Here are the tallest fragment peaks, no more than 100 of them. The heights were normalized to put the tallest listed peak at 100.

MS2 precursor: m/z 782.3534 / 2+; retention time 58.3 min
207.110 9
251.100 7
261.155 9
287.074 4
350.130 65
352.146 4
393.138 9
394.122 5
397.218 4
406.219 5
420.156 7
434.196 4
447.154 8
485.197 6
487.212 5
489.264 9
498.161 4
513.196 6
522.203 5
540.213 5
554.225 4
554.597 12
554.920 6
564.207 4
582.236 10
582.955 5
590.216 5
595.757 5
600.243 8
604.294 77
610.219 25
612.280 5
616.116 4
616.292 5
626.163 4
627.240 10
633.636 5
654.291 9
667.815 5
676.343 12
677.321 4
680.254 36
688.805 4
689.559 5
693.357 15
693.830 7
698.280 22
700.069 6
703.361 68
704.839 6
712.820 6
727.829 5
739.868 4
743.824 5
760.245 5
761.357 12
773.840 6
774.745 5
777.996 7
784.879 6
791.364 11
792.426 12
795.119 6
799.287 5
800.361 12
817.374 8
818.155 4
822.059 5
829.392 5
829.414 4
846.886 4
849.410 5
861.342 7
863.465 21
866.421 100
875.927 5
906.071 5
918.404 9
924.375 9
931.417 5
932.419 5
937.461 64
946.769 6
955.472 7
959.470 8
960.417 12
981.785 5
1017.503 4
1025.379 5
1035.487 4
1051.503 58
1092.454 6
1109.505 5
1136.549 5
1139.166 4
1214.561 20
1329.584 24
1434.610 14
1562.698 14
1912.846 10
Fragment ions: y2 = 261.155 | y4 = 489.264 | y5 = 604.294 | y6 = 703.361 | y7 = 866.421 | y8 = 937.461 | y9 = 1051.503 | y10 = 1214.561 | y11 = 1329.584 | b3 = 350.130 | b4 = 513.196 | b5 = 627.240 | b6 = 698.280 | b7 = 861.342 | b8 = 960.417 | y7-NH3 = 849.410 | b5-NH3 = 610.219 | b6-H2O = 680.254 | a2 = 207.110 | a8 = 932.419 | prec-NH3^2 = 773.840 | DYN internal = 393.138
ID: SFDYNAYVDEVNK
Est. probability: 99%
Modifications: none; Chemical formula: C70H98N16O25; Theoretical neutral mass: 1562.6889 Da; Intensity explained: 56%; Bond coverage: 9 of 12; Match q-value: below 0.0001; Measured neutral mass: 1562.692 Da; Residues the ladder does not order: S1-F2, E10-V11, N12-K13

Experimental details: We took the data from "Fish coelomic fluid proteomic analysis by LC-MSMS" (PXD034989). Protease: trypsin. Data were collected on timsTOF Pro.